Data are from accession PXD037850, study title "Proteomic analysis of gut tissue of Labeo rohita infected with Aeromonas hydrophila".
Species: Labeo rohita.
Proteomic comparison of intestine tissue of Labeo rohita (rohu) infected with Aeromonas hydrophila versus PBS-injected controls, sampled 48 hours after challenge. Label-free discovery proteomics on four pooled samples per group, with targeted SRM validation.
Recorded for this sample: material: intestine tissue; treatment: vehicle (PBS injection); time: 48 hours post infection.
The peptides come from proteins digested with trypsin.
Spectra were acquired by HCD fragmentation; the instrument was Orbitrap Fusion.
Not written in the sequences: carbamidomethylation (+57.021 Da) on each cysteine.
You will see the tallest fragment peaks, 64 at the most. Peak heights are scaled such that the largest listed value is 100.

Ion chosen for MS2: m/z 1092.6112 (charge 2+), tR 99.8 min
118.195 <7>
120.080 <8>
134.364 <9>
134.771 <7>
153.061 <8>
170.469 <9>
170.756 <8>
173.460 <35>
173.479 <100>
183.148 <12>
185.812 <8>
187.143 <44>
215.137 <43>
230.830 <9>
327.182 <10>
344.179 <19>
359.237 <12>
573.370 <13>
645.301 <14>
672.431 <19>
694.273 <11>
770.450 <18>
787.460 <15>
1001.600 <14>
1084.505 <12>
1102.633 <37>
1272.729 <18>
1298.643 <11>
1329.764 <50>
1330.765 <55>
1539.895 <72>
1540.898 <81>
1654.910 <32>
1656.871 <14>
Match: TLESVDPLGGLTTIDVLTAIR
How sure: 99%
Bonds covered: 12 of 20; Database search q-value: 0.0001; Precursor neutral mass: 2183.208 Da
Fragment annotation: 1540.898 y15 M+1; 1539.895 y15; 1330.765 y13 M+1; 1329.764 y13; 187.143 a2; 215.137 b2; 1102.633 y10; 1654.910 y16; 344.179 b3; 672.431 y6; 770.450 y15++; 1272.729 y12; 787.460 y7; 1001.600 y9; 645.301 b6; 573.370 y5; 359.237 y3